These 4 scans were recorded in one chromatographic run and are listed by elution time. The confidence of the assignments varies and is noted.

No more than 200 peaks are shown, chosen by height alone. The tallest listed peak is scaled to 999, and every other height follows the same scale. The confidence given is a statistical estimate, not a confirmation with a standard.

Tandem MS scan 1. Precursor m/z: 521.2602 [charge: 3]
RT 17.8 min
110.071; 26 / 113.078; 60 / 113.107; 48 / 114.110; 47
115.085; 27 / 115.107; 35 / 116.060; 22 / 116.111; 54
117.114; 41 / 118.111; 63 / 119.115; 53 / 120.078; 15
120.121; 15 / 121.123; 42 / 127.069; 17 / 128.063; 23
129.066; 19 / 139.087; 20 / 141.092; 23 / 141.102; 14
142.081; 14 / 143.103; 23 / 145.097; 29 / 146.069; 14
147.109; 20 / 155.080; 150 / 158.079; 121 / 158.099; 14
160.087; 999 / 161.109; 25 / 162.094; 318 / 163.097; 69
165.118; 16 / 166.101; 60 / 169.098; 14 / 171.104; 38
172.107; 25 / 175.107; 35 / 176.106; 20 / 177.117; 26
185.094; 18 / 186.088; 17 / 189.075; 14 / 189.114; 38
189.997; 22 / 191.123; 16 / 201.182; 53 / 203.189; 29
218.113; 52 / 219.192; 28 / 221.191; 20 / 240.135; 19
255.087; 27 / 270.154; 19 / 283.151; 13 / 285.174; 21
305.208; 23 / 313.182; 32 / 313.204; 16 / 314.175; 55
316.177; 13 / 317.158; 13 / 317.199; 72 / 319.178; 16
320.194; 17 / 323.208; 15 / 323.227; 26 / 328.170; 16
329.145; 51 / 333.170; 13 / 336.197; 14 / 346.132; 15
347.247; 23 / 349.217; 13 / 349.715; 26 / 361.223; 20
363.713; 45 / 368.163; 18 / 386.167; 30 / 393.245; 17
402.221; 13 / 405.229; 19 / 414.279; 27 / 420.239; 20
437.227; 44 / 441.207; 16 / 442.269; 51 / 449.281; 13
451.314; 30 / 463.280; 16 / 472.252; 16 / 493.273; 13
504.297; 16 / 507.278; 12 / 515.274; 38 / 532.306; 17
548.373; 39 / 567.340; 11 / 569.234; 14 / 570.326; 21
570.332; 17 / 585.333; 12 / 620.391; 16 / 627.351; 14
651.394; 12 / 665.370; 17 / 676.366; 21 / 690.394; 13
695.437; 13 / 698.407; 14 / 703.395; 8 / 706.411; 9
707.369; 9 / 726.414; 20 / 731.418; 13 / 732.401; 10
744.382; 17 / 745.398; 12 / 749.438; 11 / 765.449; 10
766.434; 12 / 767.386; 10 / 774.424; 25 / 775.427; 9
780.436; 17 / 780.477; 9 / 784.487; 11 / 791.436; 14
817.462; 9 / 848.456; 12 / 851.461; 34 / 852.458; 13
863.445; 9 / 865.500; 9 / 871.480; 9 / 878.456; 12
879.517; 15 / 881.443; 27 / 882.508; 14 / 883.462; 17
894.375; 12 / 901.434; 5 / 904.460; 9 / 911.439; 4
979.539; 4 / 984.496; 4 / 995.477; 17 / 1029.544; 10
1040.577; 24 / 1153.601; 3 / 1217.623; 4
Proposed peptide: no reliable match
Measured neutral mass: 1560.759 Da

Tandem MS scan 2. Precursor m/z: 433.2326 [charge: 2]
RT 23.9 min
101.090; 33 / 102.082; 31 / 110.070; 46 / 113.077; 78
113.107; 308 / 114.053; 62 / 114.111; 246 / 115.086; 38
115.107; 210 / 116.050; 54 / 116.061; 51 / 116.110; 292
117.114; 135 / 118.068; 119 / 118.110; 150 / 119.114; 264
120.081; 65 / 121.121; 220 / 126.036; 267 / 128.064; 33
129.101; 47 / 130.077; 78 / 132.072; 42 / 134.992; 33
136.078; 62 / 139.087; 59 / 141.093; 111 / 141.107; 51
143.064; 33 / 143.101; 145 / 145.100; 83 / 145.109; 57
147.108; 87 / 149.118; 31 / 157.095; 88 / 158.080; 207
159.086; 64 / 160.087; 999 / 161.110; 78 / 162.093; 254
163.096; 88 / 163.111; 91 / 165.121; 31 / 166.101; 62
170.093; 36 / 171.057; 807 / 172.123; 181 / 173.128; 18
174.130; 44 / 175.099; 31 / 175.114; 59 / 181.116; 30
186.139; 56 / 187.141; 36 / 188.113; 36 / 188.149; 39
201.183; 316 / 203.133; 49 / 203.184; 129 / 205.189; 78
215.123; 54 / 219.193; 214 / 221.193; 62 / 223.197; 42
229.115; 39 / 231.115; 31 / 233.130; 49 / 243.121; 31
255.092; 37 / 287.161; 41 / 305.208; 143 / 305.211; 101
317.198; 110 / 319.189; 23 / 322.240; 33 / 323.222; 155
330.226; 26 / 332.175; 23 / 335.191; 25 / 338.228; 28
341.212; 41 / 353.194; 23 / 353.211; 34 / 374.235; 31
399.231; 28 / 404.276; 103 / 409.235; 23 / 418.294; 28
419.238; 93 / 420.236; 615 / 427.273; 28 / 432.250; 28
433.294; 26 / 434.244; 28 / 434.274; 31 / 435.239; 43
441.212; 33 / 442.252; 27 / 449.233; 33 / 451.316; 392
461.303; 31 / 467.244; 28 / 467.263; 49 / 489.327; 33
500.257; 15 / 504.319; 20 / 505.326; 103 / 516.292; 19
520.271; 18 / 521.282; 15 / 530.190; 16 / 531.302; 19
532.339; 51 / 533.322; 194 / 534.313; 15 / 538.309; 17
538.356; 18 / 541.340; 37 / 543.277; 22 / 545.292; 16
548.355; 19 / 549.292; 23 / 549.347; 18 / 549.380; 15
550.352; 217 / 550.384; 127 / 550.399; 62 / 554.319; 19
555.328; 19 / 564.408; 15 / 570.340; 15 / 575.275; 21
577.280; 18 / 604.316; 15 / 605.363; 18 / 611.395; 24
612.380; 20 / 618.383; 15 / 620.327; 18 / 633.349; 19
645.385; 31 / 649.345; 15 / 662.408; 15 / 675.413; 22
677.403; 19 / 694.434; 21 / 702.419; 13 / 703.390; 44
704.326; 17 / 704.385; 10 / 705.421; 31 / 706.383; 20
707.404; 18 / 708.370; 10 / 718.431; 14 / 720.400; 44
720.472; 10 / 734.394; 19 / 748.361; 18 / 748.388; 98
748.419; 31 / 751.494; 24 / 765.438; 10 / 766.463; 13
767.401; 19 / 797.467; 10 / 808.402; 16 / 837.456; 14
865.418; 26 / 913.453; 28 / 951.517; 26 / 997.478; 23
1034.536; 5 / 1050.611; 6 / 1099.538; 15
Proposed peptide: none found
Measured neutral mass: 864.451 Da

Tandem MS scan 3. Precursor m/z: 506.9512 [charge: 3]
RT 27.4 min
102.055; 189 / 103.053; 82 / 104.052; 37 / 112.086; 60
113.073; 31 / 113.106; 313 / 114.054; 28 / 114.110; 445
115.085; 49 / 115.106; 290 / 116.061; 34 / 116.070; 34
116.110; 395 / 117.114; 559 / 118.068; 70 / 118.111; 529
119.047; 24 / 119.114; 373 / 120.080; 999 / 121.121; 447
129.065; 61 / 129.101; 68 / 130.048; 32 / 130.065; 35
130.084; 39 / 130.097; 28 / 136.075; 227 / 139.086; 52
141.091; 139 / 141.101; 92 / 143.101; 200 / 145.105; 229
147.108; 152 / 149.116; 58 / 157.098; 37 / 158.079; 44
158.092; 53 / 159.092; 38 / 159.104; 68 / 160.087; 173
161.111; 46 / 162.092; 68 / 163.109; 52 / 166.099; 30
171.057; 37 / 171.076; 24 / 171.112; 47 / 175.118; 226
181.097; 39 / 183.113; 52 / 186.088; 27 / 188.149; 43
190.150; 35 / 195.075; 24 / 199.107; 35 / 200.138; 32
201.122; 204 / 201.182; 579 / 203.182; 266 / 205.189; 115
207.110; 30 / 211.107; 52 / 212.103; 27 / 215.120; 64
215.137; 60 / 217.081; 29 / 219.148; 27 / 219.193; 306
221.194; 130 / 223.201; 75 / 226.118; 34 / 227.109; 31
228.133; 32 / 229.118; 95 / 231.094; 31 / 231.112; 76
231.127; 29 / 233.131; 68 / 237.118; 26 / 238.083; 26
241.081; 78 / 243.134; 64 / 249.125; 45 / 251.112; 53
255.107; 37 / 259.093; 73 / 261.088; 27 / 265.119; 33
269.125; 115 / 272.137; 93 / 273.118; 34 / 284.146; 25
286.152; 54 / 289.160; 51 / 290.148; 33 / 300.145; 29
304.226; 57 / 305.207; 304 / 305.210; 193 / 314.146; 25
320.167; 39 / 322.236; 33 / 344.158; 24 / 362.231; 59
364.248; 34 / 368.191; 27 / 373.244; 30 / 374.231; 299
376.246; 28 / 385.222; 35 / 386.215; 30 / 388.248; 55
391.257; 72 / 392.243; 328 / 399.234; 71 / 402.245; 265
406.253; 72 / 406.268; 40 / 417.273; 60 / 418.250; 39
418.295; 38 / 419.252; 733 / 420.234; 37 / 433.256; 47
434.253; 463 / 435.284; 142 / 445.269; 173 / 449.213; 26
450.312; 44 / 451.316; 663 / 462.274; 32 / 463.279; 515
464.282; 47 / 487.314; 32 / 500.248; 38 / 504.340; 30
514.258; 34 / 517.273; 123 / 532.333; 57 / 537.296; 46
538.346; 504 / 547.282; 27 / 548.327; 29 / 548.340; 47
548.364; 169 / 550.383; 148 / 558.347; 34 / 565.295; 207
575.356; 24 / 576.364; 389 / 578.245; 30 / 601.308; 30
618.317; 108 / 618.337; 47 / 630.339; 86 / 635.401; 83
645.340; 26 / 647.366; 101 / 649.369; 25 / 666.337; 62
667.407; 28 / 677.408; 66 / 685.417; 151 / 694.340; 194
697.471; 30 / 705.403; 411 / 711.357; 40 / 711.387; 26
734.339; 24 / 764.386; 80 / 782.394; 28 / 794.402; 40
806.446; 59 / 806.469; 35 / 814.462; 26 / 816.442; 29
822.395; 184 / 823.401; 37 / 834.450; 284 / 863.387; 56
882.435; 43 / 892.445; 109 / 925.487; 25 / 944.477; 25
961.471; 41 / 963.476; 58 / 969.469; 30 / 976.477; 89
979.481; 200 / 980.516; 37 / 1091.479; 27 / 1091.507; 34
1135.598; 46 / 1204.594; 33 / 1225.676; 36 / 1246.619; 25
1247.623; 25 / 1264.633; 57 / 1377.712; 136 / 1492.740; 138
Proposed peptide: (itraq8)-SALEEFSK(itraq8) [high, 90%]
Modifications: an iTRAQ 8-plex tag on the N-terminus and an iTRAQ 8-plex tag on K8
Bond coverage: 7 of 7
Organism: Mus musculus
Measured neutral mass: 1517.832 Da
Fragment assignments: y(1) (451.316); y(2) (538.346); y(3) (685.417); y(4) (814.462); b(1) (392.243); b(2) (463.279); b(3) (576.364); b(4) (705.403); b(5) (834.450); y(3)-H2O (667.407); y(5)-H2O (925.487); b(2)-H2O (445.269); b(3)-H2O (558.347); b(5)-H2O (816.442); a(1) (364.248); a(2) (435.284); a(3) (548.364); a(4) (677.408); a(5) (806.446); imm. E (102.055); whole tag (305.210); reporter ion (113.106); reporter ion (114.110); reporter ion (115.106); reporter ion (116.110); reporter ion (117.114); reporter ion (118.111); reporter ion (119.114); reporter ion (121.121); b(2) 13C (464.282)

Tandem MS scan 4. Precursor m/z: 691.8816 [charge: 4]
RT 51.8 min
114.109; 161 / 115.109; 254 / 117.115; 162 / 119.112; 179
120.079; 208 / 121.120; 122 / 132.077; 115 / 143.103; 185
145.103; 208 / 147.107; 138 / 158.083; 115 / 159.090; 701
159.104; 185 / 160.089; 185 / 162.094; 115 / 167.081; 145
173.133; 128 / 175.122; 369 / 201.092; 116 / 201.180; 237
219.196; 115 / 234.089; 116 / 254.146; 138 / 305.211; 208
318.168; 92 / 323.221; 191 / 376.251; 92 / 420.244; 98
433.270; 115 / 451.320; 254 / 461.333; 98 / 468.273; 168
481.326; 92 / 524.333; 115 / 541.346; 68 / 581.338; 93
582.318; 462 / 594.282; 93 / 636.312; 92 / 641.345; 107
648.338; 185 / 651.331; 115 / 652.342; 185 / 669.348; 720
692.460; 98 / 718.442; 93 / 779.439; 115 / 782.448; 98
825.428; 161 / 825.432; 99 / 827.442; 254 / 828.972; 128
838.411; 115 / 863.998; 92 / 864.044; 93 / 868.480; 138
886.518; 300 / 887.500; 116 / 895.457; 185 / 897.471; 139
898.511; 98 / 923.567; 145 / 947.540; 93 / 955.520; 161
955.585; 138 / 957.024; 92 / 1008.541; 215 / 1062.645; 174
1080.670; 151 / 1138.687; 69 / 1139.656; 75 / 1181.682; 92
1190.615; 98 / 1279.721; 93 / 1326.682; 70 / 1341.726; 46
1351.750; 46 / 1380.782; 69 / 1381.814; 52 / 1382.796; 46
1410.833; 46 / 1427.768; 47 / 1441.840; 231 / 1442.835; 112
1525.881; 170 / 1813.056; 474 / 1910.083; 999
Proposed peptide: (itraq8)-YNSWPSSLQELLRPTFPGVIR [high, 90%]
Modifications: an iTRAQ 8-plex tag on the N-terminus
Bond coverage: 9 of 20
Organism: Mus musculus
Measured neutral mass: 2763.497 Da
Fragment assignments: y(1) (175.122); y(5) (541.346); y(8) (886.518); y(13) (1525.881); y(16) (1813.056); y(17) (1910.083); b(1) (468.273); b(2) (582.318); b(3) (669.348); y(10)-NH3 (1138.687); y(12)-NH3 (1380.782); y(16)-NH3++ (898.511); b(3)-H2O (651.331); b(4)-NH3 (838.411); a(3) (641.345); imm. W (159.090); whole tag (305.211); reporter ion (114.109); reporter ion (115.109); reporter ion (117.115); reporter ion (119.112); reporter ion (121.120)

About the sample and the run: Taxon: Mus musculus. Experimental condition: material: cultured fibroblast cells; time: 24 h treatment; medium: DMEM with 10% fetal bovine serum; mixed in run: normal NIH-3T3 and Ras-transformed NIH-3T3 cells treated with vehicle (DMSO), geldanamycin, PU-H71 or pochoxime A. The digestion used trypsin. Instrument for these spectra: TripleTOF 5600.